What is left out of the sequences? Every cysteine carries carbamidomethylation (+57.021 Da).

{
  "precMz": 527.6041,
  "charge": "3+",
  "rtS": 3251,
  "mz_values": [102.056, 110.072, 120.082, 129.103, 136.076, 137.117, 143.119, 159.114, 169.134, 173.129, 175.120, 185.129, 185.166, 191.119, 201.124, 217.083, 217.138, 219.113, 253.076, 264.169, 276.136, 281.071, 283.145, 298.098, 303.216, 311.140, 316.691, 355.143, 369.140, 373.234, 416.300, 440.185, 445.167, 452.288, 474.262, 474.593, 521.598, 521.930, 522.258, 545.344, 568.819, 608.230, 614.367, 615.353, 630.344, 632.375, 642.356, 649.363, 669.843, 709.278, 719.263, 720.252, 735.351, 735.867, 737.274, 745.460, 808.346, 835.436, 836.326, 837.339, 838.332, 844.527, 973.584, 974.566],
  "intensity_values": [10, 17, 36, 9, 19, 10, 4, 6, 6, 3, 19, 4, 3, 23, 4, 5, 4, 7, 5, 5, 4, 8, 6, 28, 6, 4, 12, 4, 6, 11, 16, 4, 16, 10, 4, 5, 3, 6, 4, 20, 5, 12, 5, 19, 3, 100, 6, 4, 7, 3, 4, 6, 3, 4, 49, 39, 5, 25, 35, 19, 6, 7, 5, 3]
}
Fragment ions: imm. E = 102.06, imm. H = 110.07, imm. F = 120.08, imm. Y = 136.08, internal LS-CO = 173.13, y1 = 175.12, internal LS = 201.12, internal SE = 217.08, y4-H2O 2+ = 264.17, internal FY-CO = 283.15, b2 = 298.10, y2 = 303.22, internal FY = 311.14, y5 2+ = 316.69, b5 2+ = 369.14, y6 2+ = 373.23, y3 = 416.30, internal FYE = 440.19, b3 = 445.17, y11 3+ = 474.26, y11 3+ isotope = 474.59, precursor-H2O 3+ = 521.60, precursor-NH3 3+ = 521.93, y4 = 545.34, y9 2+ = 568.82, b4 = 608.23, y5-H2O = 614.37, y5-NH3 = 615.35, y5 = 632.38, y10 2+ = 642.36, a5 = 709.28, b5-H2O = 719.26, b5 = 737.27, y6 = 745.46, y7 = 844.53
Putative IDs: {"CHFYEVLSEIKR": 0.99}
Molecular formula: C71H109N19O20S; Theoretical neutral mass: 1579.7817 Da; Species: Homo sapiens; Precursor neutral mass: 1579.790 Da; Residues whose order the peaks leave open: none

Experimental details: The sample was sourced from Homo sapiens. Sample details: extract: whole proteome; method: triplex SILAC (light/medium/heavy), basic reversed-phase fractionation, Q Exactive; silac mix: light DMSO, medium lenalidomide 1 uM, heavy lenalidomide 10 uM; fraction: 14. The digest was prepared with trypsin. The spectra were recorded with HCD fragmentation.